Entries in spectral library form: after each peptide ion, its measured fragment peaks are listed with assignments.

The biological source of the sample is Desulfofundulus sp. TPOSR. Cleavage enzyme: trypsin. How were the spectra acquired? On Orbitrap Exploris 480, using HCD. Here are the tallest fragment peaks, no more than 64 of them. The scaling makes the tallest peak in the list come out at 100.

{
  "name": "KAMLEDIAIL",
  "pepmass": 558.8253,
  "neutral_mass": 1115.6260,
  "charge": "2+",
  "moz": [108.551, 120.081, 129.103, 132.103, 146.963, 147.077, 153.367, 157.134, 185.129, 207.114, 235.109, 245.188, 300.160, 326.173, 331.179, 358.161, 387.218, 401.214, 429.209, 444.264, 489.203, 509.294, 515.302, 573.310, 574.303, 602.284, 637.349, 642.309, 644.346, 645.333, 670.328, 673.327, 688.337, 741.399, 752.373, 759.374, 773.432, 783.411, 801.423, 802.416, 826.478, 827.457, 844.464, 854.452, 855.441, 872.458, 881.418, 930.721, 957.545, 974.531, 985.545, 1002.518],
  "ab": [2, 8, 4, 30, 2, 3, 2, 4, 4, 17, 2, 16, 3, 3, 2, 3, 2, 3, 2, 2, 3, 2, 3, 6, 2, 3, 7, 2, 2, 2, 4, 5, 36, 4, 4, 8, 5, 4, 38, 11, 2, 2, 11, 6, 3, 100, 8, 2, 3, 3, 13, 2],
  "ann": ["", "", "", "y1", "", "", "", "internal IA-CO", "internal IA", "", "", "y2", "", "", "b3", "internal LED", "", "b7 2+", "", "b4", "internal MLED", "", "", "b5", "", "", "", "", "", "", "b6-H2O", "", "b6", "", "", "", "a7", "b7-H2O", "b7", "", "", "", "a8", "b8-H2O", "b8-NH3", "b8", "", "", "a9", "", "b9", ""]
}
ID confidence: 0.99

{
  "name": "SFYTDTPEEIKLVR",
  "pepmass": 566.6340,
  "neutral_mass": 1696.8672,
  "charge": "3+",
  "moz": [104.053, 111.251, 120.081, 129.103, 133.061, 136.077, 143.119, 171.114, 173.130, 175.121, 177.103, 192.103, 197.129, 201.125, 207.114, 215.140, 217.084, 227.104, 235.109, 237.126, 246.093, 247.112, 261.122, 265.121, 324.196, 380.149, 381.216, 387.273, 392.161, 402.570, 470.776, 471.289, 481.195, 492.301, 506.293, 515.371, 532.273, 533.817, 542.823, 544.784, 554.820, 591.329, 600.340, 603.349, 603.471, 628.453, 641.857, 642.349, 645.362, 650.865, 655.861, 723.385, 723.897, 732.399, 757.497, 758.480, 817.391, 886.546, 887.503, 932.444, 940.549, 983.595, 1084.623, 1199.673],
  "ab": [8, 4, 28, 14, 21, 57, 9, 5, 15, 7, 8, 6, 4, 8, 100, 4, 12, 5, 25, 9, 4, 4, 5, 14, 6, 7, 11, 7, 6, 12, 8, 5, 7, 60, 5, 7, 5, 6, 34, 5, 10, 5, 13, 64, 4, 5, 11, 5, 7, 35, 7, 16, 10, 20, 7, 11, 4, 6, 8, 13, 5, 63, 8, 10],
  "ann": ["", "", "imm F", "", "", "imm Y", "", "", "", "y1", "", "", "", "", "a2", "", "internal TD", "internal PE", "b2", "internal YT-CO", "", "internal YT-H2O", "", "internal YT", "", "internal YTD", "", "y3", "", "", "", "", "internal YTDT", "y8 2+", "", "y4", "", "y9-H2O 2+", "y9 2+", "", "", "y10-H2O 2+", "y10 2+", "", "", "y5", "y11-H2O 2+", "y11-NH3 2+", "", "y11 2+", "", "y12-H2O 2+", "", "y12 2+", "y6", "", "", "y7", "", "", "", "y8", "", "y10"]
}
ID confidence: 0.99

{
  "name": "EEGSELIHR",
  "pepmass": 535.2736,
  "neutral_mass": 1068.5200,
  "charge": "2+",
  "moz": [102.056, 117.066, 129.067, 129.103, 145.062, 157.134, 175.120, 185.130, 195.077, 199.073, 213.088, 217.083, 231.099, 241.083, 242.189, 244.131, 256.095, 259.093, 274.107, 295.155, 298.106, 312.180, 325.195, 334.203, 357.139, 367.126, 377.717, 385.138, 397.223, 400.232, 406.227, 425.265, 428.254, 434.239, 442.753, 461.739, 470.751, 496.171, 499.295, 508.254, 513.320, 514.181, 517.257, 526.264, 538.348, 624.350, 627.263, 641.378, 645.282, 649.381, 667.392, 739.374, 740.362, 754.425, 756.231, 756.405, 758.398, 793.435, 811.446, 825.498, 877.419, 884.499, 940.484, 941.474],
  "ab": [16, 10, 3, 63, 5, 27, 33, 6, 9, 13, 14, 4, 35, 32, 5, 18, 6, 15, 6, 4, 4, 55, 6, 3, 9, 16, 8, 14, 6, 8, 22, 53, 7, 10, 55, 9, 8, 21, 11, 4, 12, 18, 16, 79, 53, 3, 7, 25, 4, 5, 36, 3, 3, 20, 4, 73, 4, 4, 100, 7, 5, 35, 8, 3],
  "ann": ["a1", "internal GS-CO", "", "", "internal GS", "", "y1", "", "", "internal SE-H2O", "", "internal SE", "a2", "b2-H2O", "", "", "internal EGS-H2O", "b2", "internal EGS", "y2-NH3", "b3-H2O", "y2", "y5-H2O 2+", "y5 2+", "", "", "y6 2+", "b4-H2O", "y7-H2O 2+", "", "y7 2+", "y3", "", "", "", "y8-H2O 2+", "y8 2+", "", "", "", "", "b5-H2O", "", "precursor-H2O 2+", "y4", "", "b6-H2O", "", "b6", "y5-H2O", "y5", "", "", "y6", "", "", "", "y7-H2O", "y7", "", "", "", "y8", ""]
}
ID confidence: 0.90

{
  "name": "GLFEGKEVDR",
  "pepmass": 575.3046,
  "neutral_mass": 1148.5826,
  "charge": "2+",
  "moz": [102.055, 108.835, 120.081, 129.103, 131.082, 131.119, 143.119, 159.077, 171.114, 175.120, 186.124, 215.140, 233.166, 249.125, 261.161, 273.161, 277.119, 287.139, 290.147, 318.183, 323.682, 334.142, 352.192, 389.218, 407.709, 416.714, 419.231, 447.223, 450.737, 472.236, 476.252, 481.244, 481.742, 487.264, 490.248, 500.247, 501.243, 510.223, 518.259, 543.282, 546.791, 557.785, 566.299, 600.336, 646.354, 671.348, 686.348, 703.377, 703.494, 761.394, 784.436, 805.376, 814.410, 815.397, 832.420, 838.348, 855.475, 861.457, 909.387, 961.489, 962.488, 975.482, 979.489, 1020.451],
  "ab": [2, 2, 82, 11, 2, 2, 48, 2, 18, 29, 6, 2, 2, 13, 2, 8, 18, 2, 3, 17, 2, 3, 12, 10, 17, 15, 3, 3, 2, 6, 2, 2, 2, 3, 85, 2, 2, 3, 26, 5, 11, 6, 6, 2, 15, 2, 3, 100, 2, 3, 4, 2, 9, 3, 67, 3, 6, 2, 9, 2, 2, 5, 54, 2],
  "ann": ["imm E", "", "imm F", "", "", "", "a2", "", "b2", "y1", "internal GK", "", "internal LF-CO", "internal FE-CO", "internal LF", "", "internal FE", "", "y2", "b3", "y5 2+", "internal FEG", "y6 2+", "y3", "y7-H2O 2+", "y7 2+", "a4", "b4", "", "", "", "y8-H2O 2+", "y8-H2O 2+ isotope", "", "y8 2+", "y4-H2O", "", "", "y4", "", "y9 2+", "", "precursor-H2O 2+", "", "y5", "", "y6-NH3", "y6", "", "b7", "", "", "y7-H2O", "y7-NH3", "y7", "", "", "", "", "", "", "b9", "y8", ""]
}
ID confidence: 0.99